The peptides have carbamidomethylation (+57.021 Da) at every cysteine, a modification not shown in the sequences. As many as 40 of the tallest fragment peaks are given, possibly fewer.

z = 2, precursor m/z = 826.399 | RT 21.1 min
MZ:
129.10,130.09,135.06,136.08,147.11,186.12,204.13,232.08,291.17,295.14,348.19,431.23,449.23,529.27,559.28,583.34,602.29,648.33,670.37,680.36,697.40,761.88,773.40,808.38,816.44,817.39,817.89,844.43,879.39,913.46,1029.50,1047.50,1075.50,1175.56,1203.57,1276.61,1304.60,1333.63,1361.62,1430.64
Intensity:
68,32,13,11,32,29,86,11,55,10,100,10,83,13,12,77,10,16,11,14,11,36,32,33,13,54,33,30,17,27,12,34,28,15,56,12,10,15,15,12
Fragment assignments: y1 147.11, y2 204.13, y3 291.17, y4 348.19, y5 449.23, y7 648.33, y9 879.39, y14(2+) 761.88, b4 529.27, b6 773.40, b7 844.43, b9 1075.50, b10 1203.57, b10(2+) 602.29, b11 1304.60, b12 1361.62, y1-H2O 129.10, y1-NH3 130.09, y2-H2O 186.12, y5-H2O 431.23, y6-H2O 559.28, b13-H2O 1430.64, a7 816.44, a9 1047.50, a10 1175.56, a11 1276.61, a12 1333.63, parent-H2O(2+) 817.39, parent-NH3(2+) 817.89, AC internal 232.08
Call: EKRDLMACAQTGSGK
Confidence in the match: near certain, 99%
Explained intensity: 82%; Backbone bonds with an ion: 11 of 14; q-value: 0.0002; Residues whose order the peaks leave open: K2-D4, L5-M6

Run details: Material from Mus musculus was analysed. Experimental condition: fraction: SAX fraction pH 11. The protein sample was treated with trypsin for digestion. Peptides were fragmented with HCD.